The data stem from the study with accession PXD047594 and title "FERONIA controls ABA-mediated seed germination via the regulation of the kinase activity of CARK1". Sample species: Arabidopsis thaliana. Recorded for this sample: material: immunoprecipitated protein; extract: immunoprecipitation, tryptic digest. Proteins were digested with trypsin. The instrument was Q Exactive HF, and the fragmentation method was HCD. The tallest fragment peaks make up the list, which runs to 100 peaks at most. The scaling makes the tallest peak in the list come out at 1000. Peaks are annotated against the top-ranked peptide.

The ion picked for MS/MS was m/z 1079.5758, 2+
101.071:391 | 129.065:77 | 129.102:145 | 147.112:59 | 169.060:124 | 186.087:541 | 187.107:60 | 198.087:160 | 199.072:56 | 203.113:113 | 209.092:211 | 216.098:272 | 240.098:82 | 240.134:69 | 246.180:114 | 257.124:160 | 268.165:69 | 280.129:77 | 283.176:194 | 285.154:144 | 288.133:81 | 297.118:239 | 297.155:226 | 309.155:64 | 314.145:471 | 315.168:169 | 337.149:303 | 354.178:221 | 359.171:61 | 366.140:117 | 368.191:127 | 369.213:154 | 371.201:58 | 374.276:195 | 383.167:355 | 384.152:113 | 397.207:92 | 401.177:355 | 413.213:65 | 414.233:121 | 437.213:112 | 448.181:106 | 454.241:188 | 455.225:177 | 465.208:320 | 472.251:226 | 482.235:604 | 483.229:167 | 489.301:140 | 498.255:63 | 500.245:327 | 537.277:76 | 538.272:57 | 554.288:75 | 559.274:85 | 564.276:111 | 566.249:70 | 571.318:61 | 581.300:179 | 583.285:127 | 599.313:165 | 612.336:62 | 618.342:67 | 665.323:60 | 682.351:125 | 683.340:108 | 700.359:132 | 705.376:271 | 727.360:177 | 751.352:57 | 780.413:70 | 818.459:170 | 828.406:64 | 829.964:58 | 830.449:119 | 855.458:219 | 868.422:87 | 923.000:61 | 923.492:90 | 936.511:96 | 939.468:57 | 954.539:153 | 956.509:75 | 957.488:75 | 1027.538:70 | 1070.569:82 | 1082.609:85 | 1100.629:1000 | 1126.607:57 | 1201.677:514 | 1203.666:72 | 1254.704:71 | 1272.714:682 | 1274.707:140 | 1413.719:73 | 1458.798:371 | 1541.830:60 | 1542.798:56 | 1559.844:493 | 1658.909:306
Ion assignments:
- 147.112: y1 +K
- 246.180: y2 +V
- 374.276: y3 +K
- 489.301: y4 +D
- 618.342: y5 +E
- 705.376: y6 +S
- 818.459: y7 +L
- 1100.629: y9 +PK[Carbamidomethyl]
- 1201.677: y10 +T
- 1272.714: y11 +A
- 1458.798: y12 +W
- 1559.844: y13 +T
- 1658.909: y14 +V
- 829.964: y14²⁺
- 923.000: y16²⁺ +SV
- 186.087: b2 +GQ
- 314.145: b3 +Q
- 401.177: b4 +S
- 500.245: b5 +V
- 599.313: b6 +V
- 700.359: b7 +T
- 129.102: y1-H2O
- 1082.609: y9-H2O
- 1254.704: y11-H2O
- 1541.830: y13-H2O
- 169.060: b2-NH3
- 297.118: b3-NH3
- 383.167: b4-H2O
- 384.152: b4-NH3
- 482.235: b5-H2O
- 581.300: b6-H2O
- 682.351: b7-H2O
- 683.340: b7-NH3
- 868.422: b8-H2O
- 939.468: b9-H2O
- 472.251: a5
- 571.318: a6
- 1070.569: parent-H2O²⁺
- 187.107: internal SV
- 198.087: internal QS-H2O
- 216.098: internal QS
- 257.124: internal QQ
- 283.176: internal PK[Carbamidomethyl]
- 288.133: internal TW
- 297.155: internal QSV-H2O
- 315.168: internal QSV
- 359.171: internal TWA
- 414.233: internal QSVV
- 612.336: internal PK[Carbamidomethyl]LSE
- 727.360: internal PK[Carbamidomethyl]LSED
- 101.071: Imm-Q
First choice: GQQSVVTWATPK[Carbamidomethyl]LSEDKVK
Probability: 75%
Measured neutral mass: 2157.137 Da